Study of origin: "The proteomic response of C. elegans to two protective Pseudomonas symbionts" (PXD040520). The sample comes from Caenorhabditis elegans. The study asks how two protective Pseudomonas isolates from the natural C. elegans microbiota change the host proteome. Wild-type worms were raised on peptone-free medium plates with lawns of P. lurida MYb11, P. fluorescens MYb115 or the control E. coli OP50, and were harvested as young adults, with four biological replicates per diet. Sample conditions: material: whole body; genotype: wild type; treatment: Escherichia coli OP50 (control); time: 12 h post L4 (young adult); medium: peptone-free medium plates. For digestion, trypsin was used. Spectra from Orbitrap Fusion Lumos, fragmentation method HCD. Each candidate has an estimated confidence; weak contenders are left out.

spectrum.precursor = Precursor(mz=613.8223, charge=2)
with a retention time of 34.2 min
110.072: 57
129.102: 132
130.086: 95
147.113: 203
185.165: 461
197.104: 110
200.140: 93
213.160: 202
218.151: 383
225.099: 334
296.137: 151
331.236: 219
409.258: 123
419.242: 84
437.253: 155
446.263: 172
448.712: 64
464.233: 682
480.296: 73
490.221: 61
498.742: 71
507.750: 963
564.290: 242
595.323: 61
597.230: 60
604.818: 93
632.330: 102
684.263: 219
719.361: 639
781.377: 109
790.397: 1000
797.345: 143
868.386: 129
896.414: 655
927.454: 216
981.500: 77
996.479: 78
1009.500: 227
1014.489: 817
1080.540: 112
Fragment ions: [(110.07, "imm H"), (129.10, "y(1)-H2O"), (130.09, "y(1)-NH3"), (147.11, "y(1)"), (185.17, "a(2)"), (197.10, "internal SH-CO"), (200.14, "y(2)-H2O"), (213.16, "b(2)"), (218.15, "y(2)"), (225.10, "internal SH"), (296.14, "internal SHA"), (331.24, "y(3)"), (409.26, "a(4)"), (419.24, "b(4)-H2O"), (437.25, "b(4)"), (446.26, "y(4)"), (448.71, "b(9)(2+)"), (464.23, "y(9)(2+)"), (498.74, "y(10)-H2O(2+)"), (507.75, "y(10)(2+)"), (564.29, "y(11)(2+)"), (595.32, "b(6)"), (604.82, "precursor-H2O(2+)"), (632.33, "y(6)"), (719.36, "y(7)"), (790.40, "y(8)"), (896.41, "b(9)"), (927.45, "y(9)"), (981.50, "a(10)"), (996.48, "y(10)-H2O"), (1009.50, "b(10)"), (1014.49, "y(10)"), (1080.54, "b(11)")]
Best match: VISHASADDIAK [0.99]
Modifications: none; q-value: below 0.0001; Protein: SCP2 domain-containing protein (dhs-28, Q21481); Residues: 254-265; Species: Caenorhabditis elegans; Precursor neutral mass: 1225.630 Da; Order not shown by the fragments: A7-D8